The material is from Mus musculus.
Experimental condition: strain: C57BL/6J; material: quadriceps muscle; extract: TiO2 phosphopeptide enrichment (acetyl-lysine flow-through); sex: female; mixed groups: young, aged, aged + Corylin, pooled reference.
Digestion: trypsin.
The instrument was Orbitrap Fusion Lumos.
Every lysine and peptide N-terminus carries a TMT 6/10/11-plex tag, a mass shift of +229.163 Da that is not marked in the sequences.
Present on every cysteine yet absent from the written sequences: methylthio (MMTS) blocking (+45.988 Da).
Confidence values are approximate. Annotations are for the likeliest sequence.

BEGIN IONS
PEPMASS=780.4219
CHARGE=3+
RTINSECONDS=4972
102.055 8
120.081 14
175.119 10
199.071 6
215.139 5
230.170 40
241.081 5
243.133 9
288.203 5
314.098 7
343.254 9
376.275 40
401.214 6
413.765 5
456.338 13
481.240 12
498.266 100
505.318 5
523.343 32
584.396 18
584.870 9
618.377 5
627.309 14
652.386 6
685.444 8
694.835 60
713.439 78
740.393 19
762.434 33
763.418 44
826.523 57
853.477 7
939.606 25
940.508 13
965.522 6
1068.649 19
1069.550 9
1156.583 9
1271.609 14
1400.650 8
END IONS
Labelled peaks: 175.119 y1 +R, 401.214 y3 +PE, 498.266 y4 +P, 627.309 y5 +E, 740.393 y6 +L, 853.477 y7 +L, 940.508 y8 +S, 1069.550 y9 +E, 1156.583 y10 +S, 1271.609 y11 +N(deam), 1400.650 y12 +E, 343.254 b1 +L, 456.338 b2 +L, 584.396 b3 +Q, 713.439 b4 +E, 826.523 b5 +I, 939.606 b6 +L, 1068.649 b7 +E, 481.240 y4-NH3, 685.444 a4, 215.139 internal EI-CO, 243.133 internal EI, 102.055 E immonium, 230.170 cleaved tag
Leading candidate: LLQEILEN(deam)SESLLEPPER
Probability: 98%
Alternative assignments: none found
Modifications: deamidation on N8; Mass error: -1.4 ppm; Share of listed intensity explained: 64%; Bonds covered: 16 of 17; Protein match: Junctophilin-2 (Jph2, Q9ET78); Location: 432-449